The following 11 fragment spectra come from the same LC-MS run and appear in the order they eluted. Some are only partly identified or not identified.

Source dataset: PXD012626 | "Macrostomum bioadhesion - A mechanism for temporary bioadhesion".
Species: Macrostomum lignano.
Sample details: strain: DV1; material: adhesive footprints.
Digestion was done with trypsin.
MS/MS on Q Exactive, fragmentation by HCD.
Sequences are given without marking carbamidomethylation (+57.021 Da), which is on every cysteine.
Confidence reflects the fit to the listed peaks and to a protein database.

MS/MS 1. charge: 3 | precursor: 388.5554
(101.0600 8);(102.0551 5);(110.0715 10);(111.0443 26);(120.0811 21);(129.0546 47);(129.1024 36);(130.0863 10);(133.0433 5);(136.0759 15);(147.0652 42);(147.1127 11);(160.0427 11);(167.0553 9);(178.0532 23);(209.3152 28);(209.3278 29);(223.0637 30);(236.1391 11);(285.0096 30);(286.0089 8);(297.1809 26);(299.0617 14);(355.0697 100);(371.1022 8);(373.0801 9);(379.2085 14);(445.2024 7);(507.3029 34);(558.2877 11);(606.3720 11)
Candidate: KSDGGIVGFRK
Confidence in the match: fairly confident
Also possible: none in contention
Modified residues: none
Monoisotopic mass: 1162.6459 Da
Matched intensity: 22%
Backbone bonds with an ion: 4 of 10
Order not fixed by the main ion series: K1-G5, G8-R10
Peak assignments:
y1-H2O: 129.1024
y4: 507.3029
immonium F: 120.0811
y5: 606.3720
y1: 147.1127
b6: 558.2877
y1-NH3: 130.0863
b5: 445.2024

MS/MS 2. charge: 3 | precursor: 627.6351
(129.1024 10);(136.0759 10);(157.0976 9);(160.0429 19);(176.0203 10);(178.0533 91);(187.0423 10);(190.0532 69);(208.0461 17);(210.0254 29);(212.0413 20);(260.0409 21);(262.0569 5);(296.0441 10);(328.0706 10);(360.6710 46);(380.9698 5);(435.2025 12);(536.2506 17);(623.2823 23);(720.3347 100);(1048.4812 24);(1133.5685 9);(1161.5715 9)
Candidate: LGSCRQSSTAIPSTGCAK
Confidence in the match: fairly confident
Also possible: none in contention
Modified residues: only the fixed ones
Monoisotopic mass: 1879.8880 Da
Matched intensity: 43%
Backbone bonds with an ion: 5 of 17
Order not fixed by the main ion series: L1-A10, G15-K18
Peak assignments:
y7: 720.3347
y7^2: 360.6710
b10: 1048.4812
y6: 623.2823
y5: 536.2506
y4: 435.2025
y1-H2O: 129.1024
b11: 1161.5715
a11: 1133.5685

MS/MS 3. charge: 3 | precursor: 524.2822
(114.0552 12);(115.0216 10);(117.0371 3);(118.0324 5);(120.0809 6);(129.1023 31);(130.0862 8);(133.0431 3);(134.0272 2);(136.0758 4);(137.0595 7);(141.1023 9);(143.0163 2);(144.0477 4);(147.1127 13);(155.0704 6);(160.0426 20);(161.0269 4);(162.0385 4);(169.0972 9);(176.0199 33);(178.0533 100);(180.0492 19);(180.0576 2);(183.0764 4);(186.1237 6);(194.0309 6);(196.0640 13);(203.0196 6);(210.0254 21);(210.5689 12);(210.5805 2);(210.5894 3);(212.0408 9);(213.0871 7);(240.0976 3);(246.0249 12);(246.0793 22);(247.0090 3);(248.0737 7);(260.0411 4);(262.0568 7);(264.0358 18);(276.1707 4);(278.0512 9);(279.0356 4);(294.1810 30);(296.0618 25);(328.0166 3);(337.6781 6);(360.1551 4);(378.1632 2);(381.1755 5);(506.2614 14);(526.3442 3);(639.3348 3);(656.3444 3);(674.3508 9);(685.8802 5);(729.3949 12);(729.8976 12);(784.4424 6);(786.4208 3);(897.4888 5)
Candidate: unidentified

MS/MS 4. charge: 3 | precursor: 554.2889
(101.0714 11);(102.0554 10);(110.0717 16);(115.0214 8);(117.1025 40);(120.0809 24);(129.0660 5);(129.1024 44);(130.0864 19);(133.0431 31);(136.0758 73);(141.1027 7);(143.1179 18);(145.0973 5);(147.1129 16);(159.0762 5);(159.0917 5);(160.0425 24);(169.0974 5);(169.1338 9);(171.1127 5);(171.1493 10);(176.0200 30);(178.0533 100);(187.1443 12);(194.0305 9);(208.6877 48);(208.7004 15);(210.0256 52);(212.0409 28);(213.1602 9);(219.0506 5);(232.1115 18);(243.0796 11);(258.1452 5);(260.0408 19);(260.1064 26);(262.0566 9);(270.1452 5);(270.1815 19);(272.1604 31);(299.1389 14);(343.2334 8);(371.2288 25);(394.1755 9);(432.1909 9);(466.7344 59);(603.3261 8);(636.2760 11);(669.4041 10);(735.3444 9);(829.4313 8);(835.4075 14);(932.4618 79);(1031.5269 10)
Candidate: VCTGLVVPPSRTCSK
Confidence in the match: fairly confident
Also possible: none in contention
Modified residues: only the fixed ones
Monoisotopic mass: 1659.8436 Da
Matched intensity: 34%
Backbone bonds with an ion: 6 of 14
Order not fixed by the main ion series: V1-C2, T3-V6, P9-T12, C13-S14
Peak assignments:
y8: 932.4618
y8^2: 466.7344
y1-H2O: 129.1024
immonium C(cam): 133.0431
b2: 260.1064
internal TGLV: 371.2288
y1-NH3: 130.0864
internal GLV: 270.1815
a2: 232.1115
y1: 147.1129
y7: 835.4075
y9: 1031.5269
y3: 394.1755
internal CTGL: 432.1909
Probably mixed in: TAVRAAVCVVNQCSK, 3+, precursor 554.95. Ions: b3 272.1604, y5 636.2760, b7 669.4041, y6 735.3444, b8 829.4313

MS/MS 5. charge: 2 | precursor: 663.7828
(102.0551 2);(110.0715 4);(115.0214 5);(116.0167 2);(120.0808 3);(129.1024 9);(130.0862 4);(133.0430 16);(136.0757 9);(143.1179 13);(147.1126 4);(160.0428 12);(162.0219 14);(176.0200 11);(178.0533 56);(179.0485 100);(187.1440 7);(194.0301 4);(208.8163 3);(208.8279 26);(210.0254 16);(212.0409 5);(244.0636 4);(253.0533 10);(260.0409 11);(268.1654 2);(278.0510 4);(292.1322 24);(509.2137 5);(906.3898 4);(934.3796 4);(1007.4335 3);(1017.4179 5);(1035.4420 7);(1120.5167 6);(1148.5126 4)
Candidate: EGCCRSLATLC
Confidence in the match: leaning
Also possible: none in contention
Peak assignments:
y1: 179.0485
y2: 292.1322
immonium C(cam): 133.0430
b9: 1035.4420
a10: 1120.5167
b9-H2O: 1017.4179
b9-H2O^2: 509.2137
a8: 906.3898
b8: 934.3796
b10: 1148.5126
a9: 1007.4335
a1: 102.0551

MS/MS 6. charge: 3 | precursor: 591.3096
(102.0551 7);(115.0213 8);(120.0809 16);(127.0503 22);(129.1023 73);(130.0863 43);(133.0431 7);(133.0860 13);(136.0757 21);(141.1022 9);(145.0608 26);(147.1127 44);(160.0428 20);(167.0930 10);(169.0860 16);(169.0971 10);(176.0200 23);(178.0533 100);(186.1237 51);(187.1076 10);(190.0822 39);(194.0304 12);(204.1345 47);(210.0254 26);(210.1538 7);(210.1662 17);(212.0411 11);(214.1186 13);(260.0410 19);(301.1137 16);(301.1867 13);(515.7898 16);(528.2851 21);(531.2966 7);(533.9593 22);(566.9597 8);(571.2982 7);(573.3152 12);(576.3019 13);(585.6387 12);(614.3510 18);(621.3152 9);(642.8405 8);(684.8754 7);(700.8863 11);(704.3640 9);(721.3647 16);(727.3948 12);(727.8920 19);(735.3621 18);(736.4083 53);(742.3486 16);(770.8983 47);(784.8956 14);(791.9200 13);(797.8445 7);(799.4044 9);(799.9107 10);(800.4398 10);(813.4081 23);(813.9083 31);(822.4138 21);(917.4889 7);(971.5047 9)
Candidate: no reliable match

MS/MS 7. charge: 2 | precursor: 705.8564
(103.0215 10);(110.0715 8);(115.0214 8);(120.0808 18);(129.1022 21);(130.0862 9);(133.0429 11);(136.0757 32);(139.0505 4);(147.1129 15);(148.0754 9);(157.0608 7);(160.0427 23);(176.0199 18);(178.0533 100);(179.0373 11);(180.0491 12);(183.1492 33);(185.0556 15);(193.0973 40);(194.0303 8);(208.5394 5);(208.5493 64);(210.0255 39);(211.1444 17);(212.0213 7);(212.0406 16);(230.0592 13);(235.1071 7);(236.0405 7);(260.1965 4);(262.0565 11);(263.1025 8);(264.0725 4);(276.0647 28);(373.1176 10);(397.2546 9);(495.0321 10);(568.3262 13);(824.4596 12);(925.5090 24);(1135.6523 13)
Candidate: CDPLTGEQLHLK
Confidence in the match: confident
Also possible: none in contention
Modified residues: only the fixed ones
Monoisotopic mass: 1409.6973 Da
Matched intensity: 24%
Backbone bonds with an ion: 7 of 11
Order not fixed by the main ion series: C1-D2, G6-L9
Peak assignments:
b2: 276.0647
y8: 925.5090
y1-H2O: 129.1022
y1: 147.1129
y10^2: 568.3262
y10: 1135.6523
y7: 824.4596
a1: 133.0429
b3: 373.1176
y3: 397.2546
y1-NH3: 130.0862
immonium H: 110.0715
y2: 260.1965

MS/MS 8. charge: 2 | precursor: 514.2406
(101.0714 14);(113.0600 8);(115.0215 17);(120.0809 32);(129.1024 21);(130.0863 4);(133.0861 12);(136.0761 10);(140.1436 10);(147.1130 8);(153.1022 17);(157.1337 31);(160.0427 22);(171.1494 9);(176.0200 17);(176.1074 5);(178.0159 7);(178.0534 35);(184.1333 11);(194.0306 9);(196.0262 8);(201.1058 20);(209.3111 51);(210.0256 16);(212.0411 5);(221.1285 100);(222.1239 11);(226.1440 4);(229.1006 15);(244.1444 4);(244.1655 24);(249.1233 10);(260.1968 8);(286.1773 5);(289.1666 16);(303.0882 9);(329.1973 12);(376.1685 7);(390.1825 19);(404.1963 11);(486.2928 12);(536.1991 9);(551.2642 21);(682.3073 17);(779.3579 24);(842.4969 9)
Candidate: TFPMFCPK
Confidence in the match: confident
Also possible: none in contention
Modified residues: only the fixed ones
Monoisotopic mass: 1026.4667 Da
Matched intensity: 41%
Backbone bonds with an ion: 6 of 7
Order not fixed by the main ion series: T1-F2
Peak assignments:
a2: 221.1285
immonium F: 120.0809
y2: 244.1655
y6: 779.3579
y1-H2O: 129.1024
y4: 551.2642
y6^2: 390.1825
y5: 682.3073
y3: 404.1963
b2: 249.1233
internal PMFC: 536.1991
y1: 147.1130
internal FPM: 376.1685
y1-NH3: 130.0863

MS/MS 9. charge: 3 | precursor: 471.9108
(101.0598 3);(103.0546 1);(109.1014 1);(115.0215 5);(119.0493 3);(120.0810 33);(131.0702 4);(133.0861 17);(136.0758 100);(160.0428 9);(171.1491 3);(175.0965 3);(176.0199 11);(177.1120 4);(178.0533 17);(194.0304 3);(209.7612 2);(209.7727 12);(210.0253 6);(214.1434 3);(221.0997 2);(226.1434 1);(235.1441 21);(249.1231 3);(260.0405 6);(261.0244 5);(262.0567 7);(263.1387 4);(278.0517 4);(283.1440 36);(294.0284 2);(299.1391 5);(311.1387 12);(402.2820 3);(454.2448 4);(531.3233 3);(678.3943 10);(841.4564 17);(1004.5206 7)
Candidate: VYFYYFERVK
Confidence in the match: fairly confident
Also possible: none in contention
Modified residues: none
Monoisotopic mass: 1412.7129 Da
Matched intensity: 63%
Backbone bonds with an ion: 6 of 9
Order not fixed by the main ion series: V1-Y2, R8-K10
Peak assignments:
immonium Y: 136.0758
internal YF-CO: 283.1440
immonium F: 120.0810
a2: 235.1441
y6: 841.4564
internal YF: 311.1387
y5: 678.3943
y7: 1004.5206
b2: 263.1387
y4: 531.3233
y3: 402.2820

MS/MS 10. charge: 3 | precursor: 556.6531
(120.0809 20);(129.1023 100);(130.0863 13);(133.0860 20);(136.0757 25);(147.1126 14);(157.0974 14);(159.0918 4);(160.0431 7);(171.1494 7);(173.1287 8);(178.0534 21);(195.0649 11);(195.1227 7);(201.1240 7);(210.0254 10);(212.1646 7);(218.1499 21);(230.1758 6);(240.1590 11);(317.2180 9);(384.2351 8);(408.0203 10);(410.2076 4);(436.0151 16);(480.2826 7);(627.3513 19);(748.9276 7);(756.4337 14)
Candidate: GVINRVTTTVFYVAK
Confidence in the match: fairly confident
Also possible: none in contention
Modified residues: none
Monoisotopic mass: 1666.9406 Da
Matched intensity: 64%
Backbone bonds with an ion: 6 of 14
Order not fixed by the main ion series: G1-V2, I3-V10
Peak assignments:
a2: 129.1023
immonium Y: 136.0757
y2: 218.1499
immonium F: 120.0809
y5: 627.3513
y1: 147.1126
y13^2: 756.4337
b2: 157.0974
y1-NH3: 130.0863
y3: 317.2180
internal INR: 384.2351
y4: 480.2826
y2-NH3: 201.1240
internal VFY: 410.2076

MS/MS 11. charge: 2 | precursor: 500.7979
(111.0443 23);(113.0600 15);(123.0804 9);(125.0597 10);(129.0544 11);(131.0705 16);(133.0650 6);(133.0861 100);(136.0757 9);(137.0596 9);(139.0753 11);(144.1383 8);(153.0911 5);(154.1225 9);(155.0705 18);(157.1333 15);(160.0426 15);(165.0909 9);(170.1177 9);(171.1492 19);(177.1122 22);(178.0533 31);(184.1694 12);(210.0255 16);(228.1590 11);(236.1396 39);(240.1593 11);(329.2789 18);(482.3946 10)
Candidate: unknown